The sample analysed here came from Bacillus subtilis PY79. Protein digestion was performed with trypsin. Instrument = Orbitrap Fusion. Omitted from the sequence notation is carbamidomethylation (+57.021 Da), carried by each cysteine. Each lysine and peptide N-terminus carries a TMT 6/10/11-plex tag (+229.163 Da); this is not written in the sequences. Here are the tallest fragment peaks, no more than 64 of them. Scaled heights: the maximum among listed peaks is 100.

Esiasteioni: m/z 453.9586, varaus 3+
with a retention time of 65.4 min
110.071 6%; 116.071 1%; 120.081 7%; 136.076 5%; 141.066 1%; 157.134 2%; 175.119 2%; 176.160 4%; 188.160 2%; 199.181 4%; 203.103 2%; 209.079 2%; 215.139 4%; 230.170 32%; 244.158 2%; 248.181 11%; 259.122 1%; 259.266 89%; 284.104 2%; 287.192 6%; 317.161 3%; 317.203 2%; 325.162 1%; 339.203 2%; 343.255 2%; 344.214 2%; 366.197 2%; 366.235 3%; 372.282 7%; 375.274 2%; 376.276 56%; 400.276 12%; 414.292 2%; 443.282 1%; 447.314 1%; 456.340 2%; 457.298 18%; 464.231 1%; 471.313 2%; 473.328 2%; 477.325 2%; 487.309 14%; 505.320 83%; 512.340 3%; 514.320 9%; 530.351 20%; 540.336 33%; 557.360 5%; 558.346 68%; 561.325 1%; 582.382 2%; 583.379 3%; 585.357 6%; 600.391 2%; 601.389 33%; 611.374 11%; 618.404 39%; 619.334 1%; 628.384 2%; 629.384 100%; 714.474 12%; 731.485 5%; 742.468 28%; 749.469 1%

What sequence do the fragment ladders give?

Precursor neutral mass is 1358.854 Da (m/z 453.9586, charge state 3+).

y ladder, read from the C-terminal end, beginning with water plus a proton (19.018):
y1 376.276: +357.258 = K(+229.16)
y2 505.320: +129.044 = E
y3 618.404: +113.084 = L/I
y4 731.485: +113.081 = L/I
Last y ion to whole peptide (MH+): 628.38 = an open gap

Take a proton (1.007) as the start and read the b series from the N-terminus:
b1 287.192: +286.185 = G with the terminal +229.16
b2 400.276: +113.084 = L/I
b3 457.298: +57.022 = G
b4 558.346: +101.048 = T
b5 629.384: +71.038 = A
b6 742.468: +113.084 = L/I
MH+ less water exceeds the last b ion by 599.38, corresponding to an open gap

This spectrum was matched to GIGTALLEK, which has a computed mass of 1358.854 Da. Caveat: nothing in these steps tells L from I.

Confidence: firm, 99%
Ion assignments: 230.170 [whole tag], 244.158 [y2-H2O++], 287.192 [b1+], 372.282 [a2+], 376.276 [y1+], 400.276 [b2+], 443.282 [y6-H2O++], 457.298 [b3+], 487.309 [y2-H2O+], 505.320 [y2+], 530.351 [a4+], 540.336 [b4-H2O+], 558.346 [b4+], 600.391 [y3-H2O+], 601.389 [a5+], 611.374 [b5-H2O+], 618.404 [y3+], 629.384 [b5+], 714.474 [a6+], 731.485 [y4+], 742.468 [b6+]